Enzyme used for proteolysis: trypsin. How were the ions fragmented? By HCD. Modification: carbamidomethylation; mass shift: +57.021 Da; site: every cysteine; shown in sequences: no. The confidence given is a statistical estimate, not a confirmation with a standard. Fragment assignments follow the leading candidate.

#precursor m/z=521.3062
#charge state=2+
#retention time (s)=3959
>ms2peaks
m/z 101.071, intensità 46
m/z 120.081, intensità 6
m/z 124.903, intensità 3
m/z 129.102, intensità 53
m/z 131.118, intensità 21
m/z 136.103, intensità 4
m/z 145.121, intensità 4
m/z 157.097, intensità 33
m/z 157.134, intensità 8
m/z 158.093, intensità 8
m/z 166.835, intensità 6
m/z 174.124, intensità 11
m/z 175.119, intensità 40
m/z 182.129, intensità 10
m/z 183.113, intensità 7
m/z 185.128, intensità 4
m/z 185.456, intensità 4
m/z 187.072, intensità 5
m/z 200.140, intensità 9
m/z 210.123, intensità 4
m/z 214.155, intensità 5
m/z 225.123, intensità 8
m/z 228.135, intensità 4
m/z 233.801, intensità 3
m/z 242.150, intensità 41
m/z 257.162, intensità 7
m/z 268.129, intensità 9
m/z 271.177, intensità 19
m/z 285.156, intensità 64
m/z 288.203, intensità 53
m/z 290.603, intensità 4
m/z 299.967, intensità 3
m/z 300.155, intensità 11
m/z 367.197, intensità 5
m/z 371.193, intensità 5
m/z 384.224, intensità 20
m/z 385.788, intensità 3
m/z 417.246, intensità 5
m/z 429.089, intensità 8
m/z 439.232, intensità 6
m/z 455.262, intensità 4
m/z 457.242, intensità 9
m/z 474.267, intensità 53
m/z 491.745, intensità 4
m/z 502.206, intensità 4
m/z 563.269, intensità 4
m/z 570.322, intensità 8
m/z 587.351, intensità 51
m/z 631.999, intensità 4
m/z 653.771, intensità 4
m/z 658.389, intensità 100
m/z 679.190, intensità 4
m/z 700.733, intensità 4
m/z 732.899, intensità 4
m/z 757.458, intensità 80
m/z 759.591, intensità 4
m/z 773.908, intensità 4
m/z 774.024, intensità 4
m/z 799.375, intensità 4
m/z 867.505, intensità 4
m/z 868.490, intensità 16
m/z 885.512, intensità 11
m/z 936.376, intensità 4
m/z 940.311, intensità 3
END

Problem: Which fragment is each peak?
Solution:
| m/z | ion |
|---|---|
| 175.119 | y1 |
| 288.203 | y2 |
| 417.246 | y3 |
| 474.267 | y4 |
| 587.351 | y5 |
| 658.389 | y6 |
| 757.458 | y7 |
| 885.512 | y8 |
| 157.097 | b1 |
| 285.156 | b2 |
| 384.224 | b3 |
| 455.262 | b4 |
| 158.093 | y1-NH3 |
| 271.177 | y2-NH3 |
| 457.242 | y4-NH3 |
| 570.322 | y5-NH3 |
| 868.490 | y8-NH3 |
| 268.129 | b2-NH3 |
| 367.197 | b3-NH3 |
| 129.102 | a1 |
| 257.162 | a2 |
| 157.134 | int(AL-CO) |
| 185.128 | int(AL) |
| 187.072 | int(GE) |
| 200.140 | int(QV-CO) |
| 228.135 | int(QV) |
| 242.150 | int(ALG) |
| 300.155 | int(LGE) |
| 371.193 | int(ALGE) |
| 101.071 | Q immonium |

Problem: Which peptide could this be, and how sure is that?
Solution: (carb)-LQVALGELR
How sure: confident
Could also be: none found

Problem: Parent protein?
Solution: E3 ubiquitin-protein ligase TRIM21 (TRIM21, P19474), residues 139 to 147.